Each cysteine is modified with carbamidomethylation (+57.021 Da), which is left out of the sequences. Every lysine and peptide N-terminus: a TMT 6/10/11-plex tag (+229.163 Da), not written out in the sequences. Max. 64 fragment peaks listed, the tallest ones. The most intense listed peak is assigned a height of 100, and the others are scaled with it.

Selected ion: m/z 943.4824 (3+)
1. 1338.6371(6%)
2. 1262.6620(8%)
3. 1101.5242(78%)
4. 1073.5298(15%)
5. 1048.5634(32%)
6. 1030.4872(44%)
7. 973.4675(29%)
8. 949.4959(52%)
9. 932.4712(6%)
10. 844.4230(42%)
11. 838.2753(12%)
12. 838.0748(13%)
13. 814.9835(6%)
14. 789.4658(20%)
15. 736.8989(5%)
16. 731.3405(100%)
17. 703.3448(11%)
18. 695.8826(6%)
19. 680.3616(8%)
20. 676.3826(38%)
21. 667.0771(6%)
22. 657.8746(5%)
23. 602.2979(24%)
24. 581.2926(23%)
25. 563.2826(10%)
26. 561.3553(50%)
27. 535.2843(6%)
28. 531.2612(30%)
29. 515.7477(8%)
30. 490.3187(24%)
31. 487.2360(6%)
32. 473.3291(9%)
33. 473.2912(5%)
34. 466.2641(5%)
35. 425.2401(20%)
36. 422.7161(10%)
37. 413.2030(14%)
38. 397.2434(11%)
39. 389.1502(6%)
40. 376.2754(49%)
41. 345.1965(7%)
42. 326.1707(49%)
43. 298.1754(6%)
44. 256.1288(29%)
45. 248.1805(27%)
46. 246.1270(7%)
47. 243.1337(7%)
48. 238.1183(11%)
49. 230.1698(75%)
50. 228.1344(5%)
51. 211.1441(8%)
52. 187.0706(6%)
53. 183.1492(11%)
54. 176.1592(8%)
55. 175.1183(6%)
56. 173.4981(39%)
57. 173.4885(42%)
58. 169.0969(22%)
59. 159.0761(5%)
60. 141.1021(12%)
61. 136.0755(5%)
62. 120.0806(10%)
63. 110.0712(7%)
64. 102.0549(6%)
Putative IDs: {"DADAEIEGAPASPLDVVCLDANK": "firm"}
Modifications: only the fixed ones
Chemical formula: C115[13C]8H200N28[15N]2O43S
Calculated mass: 2827.4315 Da
Error: -2.2 ppm
Matched intensity: 78%
Backbone bonds with an ion: 17 of 22
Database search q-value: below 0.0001
Neutral mass: 2827.425 Da
Order not shown by the fragments: A2-D3, P10-S12, P13-L14, D15-V16
Fragment ions: {"102.05": "imm(E)", "141.10": "internal AP-CO", "159.08": "internal AS", "169.10": "internal AP", "183.15": "internal PL-CO", "187.07": "internal AD", "211.14": "internal PL", "230.17": "tag ion", "238.12": "internal PAS-H2O", "243.13": "internal EI", "256.13": "internal PAS", "298.18": "internal SPL", "326.17": "internal PLD", "345.20": "b1", "376.28": "y1", "389.15": "internal CLD", "413.20": "internal SPLD", "425.24": "internal PLDV", "466.26": "internal PASPL", "473.29": "y2-NH3", "490.32": "y2", "531.26": "b3", "561.36": "y3", "581.29": "internal PASPLD", "602.30": "b4", "676.38": "y4", "703.34": "a5", "731.34": "b5", "736.90": "y11^2", "789.47": "y5", "844.42": "b6", "932.47": "y6-NH3", "949.50": "y6", "973.47": "b7", "1030.49": "b8", "1048.56": "y7", "1073.53": "a9", "1101.52": "b9", "1262.66": "y9", "1338.64": "b12-H2O"}

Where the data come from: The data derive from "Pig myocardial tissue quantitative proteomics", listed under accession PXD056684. The sample was prepared from Sus scrofa domesticus. Sample conditions: strain: Large White; material: myocardial tissue. enzyme=trypsin. Tandem mass spectra were obtained on Orbitrap Fusion by means of HCD fragmentation.